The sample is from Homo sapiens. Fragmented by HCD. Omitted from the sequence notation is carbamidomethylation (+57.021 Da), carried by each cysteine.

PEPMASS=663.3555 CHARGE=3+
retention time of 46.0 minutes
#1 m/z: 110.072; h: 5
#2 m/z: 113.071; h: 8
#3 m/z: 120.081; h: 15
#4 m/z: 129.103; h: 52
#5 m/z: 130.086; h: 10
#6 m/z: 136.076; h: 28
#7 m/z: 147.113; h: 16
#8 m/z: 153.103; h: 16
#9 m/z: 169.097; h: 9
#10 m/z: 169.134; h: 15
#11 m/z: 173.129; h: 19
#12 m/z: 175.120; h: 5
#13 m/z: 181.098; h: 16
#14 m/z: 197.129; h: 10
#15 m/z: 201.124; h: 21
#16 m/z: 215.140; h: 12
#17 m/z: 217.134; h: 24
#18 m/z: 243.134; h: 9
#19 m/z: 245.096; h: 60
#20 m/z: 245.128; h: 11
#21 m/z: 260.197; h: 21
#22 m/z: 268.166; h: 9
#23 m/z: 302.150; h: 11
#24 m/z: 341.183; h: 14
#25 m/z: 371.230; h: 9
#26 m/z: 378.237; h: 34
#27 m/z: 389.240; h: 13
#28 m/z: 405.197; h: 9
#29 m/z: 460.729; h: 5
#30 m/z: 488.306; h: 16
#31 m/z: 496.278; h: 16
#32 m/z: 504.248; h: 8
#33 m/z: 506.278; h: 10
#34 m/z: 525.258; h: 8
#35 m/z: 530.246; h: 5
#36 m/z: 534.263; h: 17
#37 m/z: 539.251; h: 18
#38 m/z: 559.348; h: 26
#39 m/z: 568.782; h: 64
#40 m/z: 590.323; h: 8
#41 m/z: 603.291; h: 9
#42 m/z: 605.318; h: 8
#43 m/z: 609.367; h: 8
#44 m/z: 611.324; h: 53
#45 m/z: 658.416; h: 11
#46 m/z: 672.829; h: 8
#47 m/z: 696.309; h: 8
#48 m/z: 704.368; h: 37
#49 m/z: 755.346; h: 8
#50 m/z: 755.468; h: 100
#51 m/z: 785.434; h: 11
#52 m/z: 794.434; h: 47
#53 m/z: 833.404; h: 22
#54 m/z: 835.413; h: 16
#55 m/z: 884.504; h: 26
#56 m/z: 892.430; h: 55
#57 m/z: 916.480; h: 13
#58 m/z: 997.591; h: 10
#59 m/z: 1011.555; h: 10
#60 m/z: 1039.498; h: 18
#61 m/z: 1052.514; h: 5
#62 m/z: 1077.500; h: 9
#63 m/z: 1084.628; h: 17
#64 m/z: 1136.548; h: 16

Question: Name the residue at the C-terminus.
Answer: Lysine, written K.

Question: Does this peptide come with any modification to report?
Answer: Reportable modification: yes; oxidation on M4.

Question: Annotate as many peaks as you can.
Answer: 129.103 a2, 130.086 y1-NH3, 136.076 imm. Y, 147.113 y1, 260.197 y2, 268.166 internal PVA, 341.183 internal PDK, 371.230 y3-H2O, 378.237 y7++, 389.240 y3, 488.306 y4, 496.278 internal PVAVE, 504.248 internal PDKY, 559.348 y5, 611.324 y16+++, 658.416 y6, 755.468 y7, 785.434 y14-H2O++, 794.434 y14++, 884.504 y8, 916.480 y16++, 997.591 y9, 1084.628 y10

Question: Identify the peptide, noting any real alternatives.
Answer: GVPM[Oxidation]PDKYSLEPVAVELK
Certainty: high, 99%